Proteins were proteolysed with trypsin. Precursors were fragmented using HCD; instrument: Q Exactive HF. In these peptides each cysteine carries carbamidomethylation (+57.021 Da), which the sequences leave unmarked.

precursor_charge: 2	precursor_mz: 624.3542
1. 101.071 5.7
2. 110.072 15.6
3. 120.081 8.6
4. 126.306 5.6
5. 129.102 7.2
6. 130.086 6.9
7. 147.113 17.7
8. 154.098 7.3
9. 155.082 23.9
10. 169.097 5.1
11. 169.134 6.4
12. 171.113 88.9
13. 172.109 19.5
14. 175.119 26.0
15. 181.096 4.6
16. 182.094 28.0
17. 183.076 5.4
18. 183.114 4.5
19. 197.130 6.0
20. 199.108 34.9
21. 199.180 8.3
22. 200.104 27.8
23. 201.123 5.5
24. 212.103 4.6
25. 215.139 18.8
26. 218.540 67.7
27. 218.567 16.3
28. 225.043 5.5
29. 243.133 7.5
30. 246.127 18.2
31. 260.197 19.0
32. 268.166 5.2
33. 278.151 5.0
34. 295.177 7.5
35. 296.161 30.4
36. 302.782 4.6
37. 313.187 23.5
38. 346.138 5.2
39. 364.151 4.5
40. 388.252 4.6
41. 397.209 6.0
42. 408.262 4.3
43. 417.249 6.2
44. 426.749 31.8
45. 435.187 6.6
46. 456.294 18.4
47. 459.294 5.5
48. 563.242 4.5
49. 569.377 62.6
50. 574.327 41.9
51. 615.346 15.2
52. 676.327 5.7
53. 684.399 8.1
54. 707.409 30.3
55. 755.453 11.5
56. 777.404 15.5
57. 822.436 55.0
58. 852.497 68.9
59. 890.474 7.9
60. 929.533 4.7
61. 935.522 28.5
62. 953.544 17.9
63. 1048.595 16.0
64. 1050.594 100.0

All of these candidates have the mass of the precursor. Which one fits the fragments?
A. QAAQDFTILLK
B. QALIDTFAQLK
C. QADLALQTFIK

B, peptide QALIDTFAQLK.

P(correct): 0.99
Peak annotations: a1 101.07, immonium F 120.08, y1-H2O 129.10, y1-NH3 130.09, y1 147.11, a2 172.11, b2-H2O 182.09, b2-NH3 183.08, b2 200.10, y2 260.20, b3-H2O 295.18, b3-NH3 296.16, b3 313.19, int. DTF-H2O 346.14, int. DTF 364.15, y3 388.25, b4-H2O 408.26, int. DTFA 435.19, y4 459.29, precursor-H2O²⁺ 615.35, y6 707.41, y7 822.44, y8 935.52, y9 1048.60